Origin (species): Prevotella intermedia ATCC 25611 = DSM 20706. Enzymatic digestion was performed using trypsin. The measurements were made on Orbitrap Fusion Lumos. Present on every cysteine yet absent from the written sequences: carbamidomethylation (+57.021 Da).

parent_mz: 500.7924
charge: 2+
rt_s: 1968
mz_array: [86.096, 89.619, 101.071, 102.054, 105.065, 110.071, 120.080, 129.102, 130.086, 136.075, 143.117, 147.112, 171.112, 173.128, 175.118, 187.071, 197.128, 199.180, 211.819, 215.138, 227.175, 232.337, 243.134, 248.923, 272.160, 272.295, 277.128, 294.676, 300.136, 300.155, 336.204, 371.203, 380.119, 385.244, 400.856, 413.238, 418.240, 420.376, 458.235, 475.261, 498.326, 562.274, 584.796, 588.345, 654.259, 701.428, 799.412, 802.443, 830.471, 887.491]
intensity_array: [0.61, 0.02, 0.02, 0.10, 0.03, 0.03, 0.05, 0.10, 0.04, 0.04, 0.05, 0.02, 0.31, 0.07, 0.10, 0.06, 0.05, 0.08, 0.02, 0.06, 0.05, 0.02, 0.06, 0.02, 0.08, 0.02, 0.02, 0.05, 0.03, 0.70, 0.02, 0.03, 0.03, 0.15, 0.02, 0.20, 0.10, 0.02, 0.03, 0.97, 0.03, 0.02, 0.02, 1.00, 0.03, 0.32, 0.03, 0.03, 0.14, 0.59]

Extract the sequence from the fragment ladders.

From precursor m/z 500.7924 and charge 2+, the neutral mass comes to 999.570 Da.

With water plus a proton (19.018) as the starting point, the y ladder from the C-terminus reads:
y1 175.118: +156.100 = R
y 418.240: +243.122 = possibly D + K, or R + S (order not shown)
y 475.261: +57.021 = G
y 588.345: +113.084 = L/I
y 701.428: +113.083 = L/I
y 830.471: +129.043 = E
y 887.491: +57.020 = G
The whole peptide (MH+) lies 113.09 above the last y ion, matching L/I

b series (read from the N-terminus; start 1.007, a proton):
b2 171.112: +170.105 = possibly A + V, or G + L/I (order not shown)
b3 300.155: +129.043 = E
b4 413.238: +113.083 = L/I

Result: LGELLG[243.122]R, incomplete where a mass is shown. Any L could be I.

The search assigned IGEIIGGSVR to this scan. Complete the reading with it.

243.122 = GSV (calculated 243.122)
Its calculated mass is 999.571 Da, and the precursor gives 999.570.

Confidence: 99%
Peak annotations:
86.096 imm. L/I
102.054 imm. E
143.117 a2
171.112 b2
175.118 y1
187.071 GE internal
199.180 II-CO internal
215.138 EI-CO internal
227.175 II internal
243.134 EI internal
272.160 a3
294.676 y6^2
300.155 b3
385.244 a4
413.238 b4
418.240 y4
458.235 y5-NH3
475.261 y5
588.345 y6
701.428 y7
830.471 y8
887.491 y9